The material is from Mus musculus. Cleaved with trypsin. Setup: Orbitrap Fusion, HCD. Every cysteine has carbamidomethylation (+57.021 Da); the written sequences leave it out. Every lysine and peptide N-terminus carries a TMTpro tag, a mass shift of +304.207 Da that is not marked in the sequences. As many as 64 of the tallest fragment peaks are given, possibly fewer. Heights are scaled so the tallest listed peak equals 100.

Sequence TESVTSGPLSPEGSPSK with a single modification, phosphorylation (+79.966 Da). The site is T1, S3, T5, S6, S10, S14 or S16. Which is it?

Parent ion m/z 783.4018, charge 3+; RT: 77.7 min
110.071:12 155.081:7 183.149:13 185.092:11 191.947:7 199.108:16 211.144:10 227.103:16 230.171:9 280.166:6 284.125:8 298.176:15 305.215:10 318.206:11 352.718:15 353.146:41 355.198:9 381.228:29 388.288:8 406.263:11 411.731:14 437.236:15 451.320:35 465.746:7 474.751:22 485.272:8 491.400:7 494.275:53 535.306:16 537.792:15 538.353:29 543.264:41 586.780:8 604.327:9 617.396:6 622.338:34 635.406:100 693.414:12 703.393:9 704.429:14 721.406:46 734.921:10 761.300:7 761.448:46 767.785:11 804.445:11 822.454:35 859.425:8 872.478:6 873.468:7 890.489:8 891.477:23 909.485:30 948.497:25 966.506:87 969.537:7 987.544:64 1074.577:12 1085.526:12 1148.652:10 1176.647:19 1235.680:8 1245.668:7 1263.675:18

The modified site is S14, giving TESVTSGPLSPEGS(ph)PSK. The fragment evidence, y3^2+ at 318.206, y2 at 538.353 and y3 at 635.406, agrees with S14 but not with S16. There is a fit between y7^2+ at 543.264, y7 at 1085.526 and b10 at 1263.675 and S14, and none between y7^2+ at 543.264, y7 at 1085.526 and b10 at 1263.675 and S10. Take y7^2+ at 543.264, b6 at 909.485 and b7 at 966.506: this evidence fits S14 and not S6.

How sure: confident, 99%
Matched peaks:
* 635.41 = y3
* 966.51 = b7
* 987.54 = y7-98
* 494.28 = y7-98^2+
* 761.45 = y5-98
* 721.41 = b4
* 543.26 = y7^2+
* 822.45 = b5
* 451.32 = y1
* 622.34 = b3
* 909.49 = b6
* 381.23 = y5-98^2+
* 538.35 = y2
* 948.50 = b7-18
* 891.48 = b6-18
* 1176.65 = b9
* 1263.68 = b10
* 227.10 = int. PE
* 535.31 = b2
* 199.11 = int. PE-28
* 352.72 = y4-98^2+
* 537.79 = y8-98^2+
* 298.18 = int. PLS
* 704.43 = y4-98
* 183.15 = int. PL-28
* 1085.53 = y7
* 1074.58 = y8-98
* 693.41 = a4
* 804.45 = b5-18
* 406.26 = b1
* 318.21 = y3^2+
* 185.09 = int. SP
* 1148.65 = a9
* 305.22 = whole tag
* 211.14 = int. PL
* 703.39 = b4-18
* 604.33 = b3-18
* 355.20 = int. SGPL
* 859.43 = y5
* 1235.68 = a10
* 586.78 = y8^2+
* 890.49 = y6-98
* 284.13 = int. PEG
* 155.08 = int. GP
* 1245.67 = b10-18
* 617.40 = y3-18
* 280.17 = int. PLS-18